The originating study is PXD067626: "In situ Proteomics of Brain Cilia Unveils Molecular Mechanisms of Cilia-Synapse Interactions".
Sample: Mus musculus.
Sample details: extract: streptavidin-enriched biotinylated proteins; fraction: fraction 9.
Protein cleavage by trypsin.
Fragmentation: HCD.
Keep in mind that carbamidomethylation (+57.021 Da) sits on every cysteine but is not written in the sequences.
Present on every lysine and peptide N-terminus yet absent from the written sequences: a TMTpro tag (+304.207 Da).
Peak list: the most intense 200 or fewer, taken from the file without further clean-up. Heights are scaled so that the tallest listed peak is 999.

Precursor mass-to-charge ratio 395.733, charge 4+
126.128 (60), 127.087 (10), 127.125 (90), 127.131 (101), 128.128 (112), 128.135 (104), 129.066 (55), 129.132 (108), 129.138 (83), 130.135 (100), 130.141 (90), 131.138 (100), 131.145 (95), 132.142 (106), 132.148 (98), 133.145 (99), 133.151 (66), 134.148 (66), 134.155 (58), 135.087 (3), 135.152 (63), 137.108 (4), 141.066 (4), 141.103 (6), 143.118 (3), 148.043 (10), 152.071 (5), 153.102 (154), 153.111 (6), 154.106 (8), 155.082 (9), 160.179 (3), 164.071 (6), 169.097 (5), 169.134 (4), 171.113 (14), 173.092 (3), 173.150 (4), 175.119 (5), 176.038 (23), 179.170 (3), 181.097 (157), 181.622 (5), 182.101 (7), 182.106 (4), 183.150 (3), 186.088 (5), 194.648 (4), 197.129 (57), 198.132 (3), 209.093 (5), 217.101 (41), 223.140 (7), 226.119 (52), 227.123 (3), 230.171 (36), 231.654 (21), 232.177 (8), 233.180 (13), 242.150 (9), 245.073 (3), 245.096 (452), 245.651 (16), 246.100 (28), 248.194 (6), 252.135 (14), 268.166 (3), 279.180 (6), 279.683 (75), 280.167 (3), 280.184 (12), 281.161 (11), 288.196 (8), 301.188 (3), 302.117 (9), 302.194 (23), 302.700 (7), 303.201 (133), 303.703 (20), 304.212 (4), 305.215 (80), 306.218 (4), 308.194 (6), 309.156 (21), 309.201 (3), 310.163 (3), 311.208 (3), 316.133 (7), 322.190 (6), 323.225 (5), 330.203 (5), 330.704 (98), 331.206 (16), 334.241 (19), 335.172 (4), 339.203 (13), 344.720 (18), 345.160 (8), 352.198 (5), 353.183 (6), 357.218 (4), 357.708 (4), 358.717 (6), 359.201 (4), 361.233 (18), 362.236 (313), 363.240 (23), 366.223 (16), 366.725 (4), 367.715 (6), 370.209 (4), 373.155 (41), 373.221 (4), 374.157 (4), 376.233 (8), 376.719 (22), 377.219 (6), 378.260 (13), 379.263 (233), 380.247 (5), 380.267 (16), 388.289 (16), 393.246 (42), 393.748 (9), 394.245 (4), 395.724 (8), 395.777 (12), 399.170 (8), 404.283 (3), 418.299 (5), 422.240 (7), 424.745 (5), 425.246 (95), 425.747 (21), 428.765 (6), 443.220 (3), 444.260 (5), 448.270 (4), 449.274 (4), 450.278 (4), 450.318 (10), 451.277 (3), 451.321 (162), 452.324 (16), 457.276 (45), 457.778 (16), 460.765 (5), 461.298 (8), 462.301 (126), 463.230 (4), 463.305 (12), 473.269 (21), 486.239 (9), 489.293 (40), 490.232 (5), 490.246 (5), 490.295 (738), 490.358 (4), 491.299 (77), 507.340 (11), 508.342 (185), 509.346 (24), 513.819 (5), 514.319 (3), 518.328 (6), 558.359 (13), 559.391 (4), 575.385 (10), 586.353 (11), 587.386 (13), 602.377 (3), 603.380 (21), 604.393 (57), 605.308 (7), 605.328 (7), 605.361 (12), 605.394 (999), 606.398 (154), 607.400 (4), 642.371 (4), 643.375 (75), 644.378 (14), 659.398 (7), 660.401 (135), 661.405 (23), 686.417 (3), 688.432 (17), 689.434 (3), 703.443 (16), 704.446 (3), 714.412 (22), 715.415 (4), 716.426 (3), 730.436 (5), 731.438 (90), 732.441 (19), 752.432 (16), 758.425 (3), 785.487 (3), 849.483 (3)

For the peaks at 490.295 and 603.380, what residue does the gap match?
The spacing of 113.085 matches leucine or isoleucine (L/I), whose residue mass is 113.084.

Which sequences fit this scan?
GQIGAPM(+15.99)PGK, probability 99%

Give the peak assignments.
y_3 (605.39), b_2 (490.30), PM(+15.99) internal (245.10), b_1 (362.24), y_2 (508.34), y_1 (451.32), y_3 iso1 (606.40), b_4 (660.40), y_3 2+ (303.20), a_2 (462.30), tag reporter (128.13), tag reporter (129.13), tag reporter (132.14), tag reporter (128.14), tag reporter (127.13), tag reporter (130.14), tag reporter (131.14), tag reporter (133.15), tag reporter (132.15), y_5 2+ (425.25), tag reporter (131.15), tag reporter (130.14), b_5 (731.44), tag reporter (127.13), tag reporter (129.14), intact tag (305.22), b_2 iso1 (491.30), b_4-NH3 (643.38), tag reporter (133.15), tag reporter (134.15), tag reporter (135.15), tag reporter (126.13), tag reporter (134.16), GA internal (129.07), GAP internal (226.12), y_5-CH4SO 2+ (393.25), PM(+15.99)-CO internal (217.10), GAPM(+15.99) internal (373.16), PM(+15.99) internal iso1 (246.10), y_2 iso1 (509.35), b_1 iso1 (363.24), b_4 iso1 (661.41), b_5-NH3 (714.41), y_4 2+ (376.72), b_3 (603.38), y_5 2+ iso1 (425.75), b_2-NH3 (473.27), y_3 2+ iso1 (303.70), b_5 iso1 (732.44), a_1 (334.24), y_4-CH4SO 2+ (344.72), y_4-CH4SO (688.43), y_4 (752.43), y_1 iso1 (452.32), a_5 (703.44), b_4-NH3 iso1 (644.38), IG internal (171.11), y_3-H2O (587.39), IGAP internal (339.20), a_2 iso1 (463.31), b_3-NH3 (586.35), PG-CO internal (127.09), a_3 (575.39), y_5-CH4SO 2+ iso1 (393.75), PG internal (155.08), QI internal (242.15), M(+15.99)PG internal (302.12), PM(+15.99)PG internal (399.17), APM(+15.99) internal (316.13), AP-CO internal (141.10), y_4 2+ iso1 (377.22), y_6-CH4SO 2+ (428.77), AP internal (169.10), y_6 2+ (460.77), b_5-NH3 iso1 (715.42), y_3 iso2 (607.40), QIGA internal (370.21), GAPM(+15.99) internal iso1 (374.16), intact tag iso1 (306.22), GAP internal iso1 (227.12), y_4-CH4SO iso1 (689.43), y_5 (849.48), a_5 iso1 (704.45), y_5-CH4SO (785.49), IG-CO internal (143.12)